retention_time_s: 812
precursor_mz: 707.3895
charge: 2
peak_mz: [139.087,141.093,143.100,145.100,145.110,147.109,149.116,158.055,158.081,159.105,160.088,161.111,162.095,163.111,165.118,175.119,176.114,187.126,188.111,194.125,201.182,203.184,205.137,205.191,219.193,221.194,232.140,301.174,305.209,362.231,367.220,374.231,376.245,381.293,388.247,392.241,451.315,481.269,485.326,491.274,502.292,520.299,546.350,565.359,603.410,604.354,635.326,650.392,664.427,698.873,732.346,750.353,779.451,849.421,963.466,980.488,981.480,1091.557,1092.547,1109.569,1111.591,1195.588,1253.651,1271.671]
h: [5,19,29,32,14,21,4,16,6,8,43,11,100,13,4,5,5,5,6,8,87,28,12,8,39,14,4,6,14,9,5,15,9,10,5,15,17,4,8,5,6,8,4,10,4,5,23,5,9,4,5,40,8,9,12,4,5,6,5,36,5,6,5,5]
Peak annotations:
451.32	y1 +K[iTRAQ8plex]
565.36	y2 +N
664.43	y3 +V
779.45	y4 +D
392.24	b1 +[iTRAQ8plex]-S
520.30	b2 +Q
635.33	b3 +D
750.35	b4 +D
849.42	b5 +V
963.47	b6 +N
502.29	b2-H2O
732.35	b4-H2O
698.87	prec-NH3(2+)
305.21	cleaved tag
Assignment: [iTRAQ8plex]-SQDDVNK[iTRAQ8plex]
Assignment confidence: very strong, 99%
Modified residues: an iTRAQ 8-plex tag on the N-terminus and an iTRAQ 8-plex tag on K7; Error: -5.4 ppm; Explained intensity: 20%; Bond coverage: 6 of 6; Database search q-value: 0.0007; Species: Homo sapiens; Neutral mass: 1412.764 Da

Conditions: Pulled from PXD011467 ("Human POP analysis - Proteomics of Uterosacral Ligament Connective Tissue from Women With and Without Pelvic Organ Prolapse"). Sample species: Homo sapiens. Recorded for this sample: material: uterosacral ligament connective tissue. Protease: trypsin. The mass spectrometer was Q Exactive.